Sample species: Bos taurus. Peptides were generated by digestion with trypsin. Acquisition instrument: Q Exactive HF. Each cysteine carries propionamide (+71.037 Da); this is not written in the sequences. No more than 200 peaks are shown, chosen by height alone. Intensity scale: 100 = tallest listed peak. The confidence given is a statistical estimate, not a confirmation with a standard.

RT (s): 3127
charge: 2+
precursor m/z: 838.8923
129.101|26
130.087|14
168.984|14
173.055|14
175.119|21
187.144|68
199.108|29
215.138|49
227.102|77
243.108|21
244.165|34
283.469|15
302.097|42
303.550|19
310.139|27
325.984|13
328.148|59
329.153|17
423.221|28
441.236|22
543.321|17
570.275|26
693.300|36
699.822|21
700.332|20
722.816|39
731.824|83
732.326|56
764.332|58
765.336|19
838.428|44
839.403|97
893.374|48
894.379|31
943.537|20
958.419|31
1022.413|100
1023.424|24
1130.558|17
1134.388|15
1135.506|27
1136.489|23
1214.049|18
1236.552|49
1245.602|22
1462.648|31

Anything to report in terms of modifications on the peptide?
Yes. On the peptide: oxidation on M12.

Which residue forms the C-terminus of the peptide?
R, that is, arginine.

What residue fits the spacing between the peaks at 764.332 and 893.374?
The separation is 129.042, consistent with glutamate (E) at residue mass 129.043.

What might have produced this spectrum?
TLPETIEEAENM(+15.99)QR
Conf.: confident, 99%

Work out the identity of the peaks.
175.119 y1
187.144 a2
199.108 internal PE-CO
215.138 b2
227.102 internal PE
310.139 internal PET-H2O
328.148 internal PET
329.153 internal PET iso1
423.221 b4-H2O
441.236 b4
570.275 internal PETIE
693.300 y5
722.816 y12-H2O²⁺
731.824 y12²⁺
732.326 y12²⁺ iso1
764.332 y6
765.336 y6 iso1
893.374 y7
894.379 y7 iso1
958.419 y8-CH4SO
1022.413 y8
1023.424 y8 iso1
1135.506 y9
1236.552 y10
1462.648 y12

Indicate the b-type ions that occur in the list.
b2 and b4.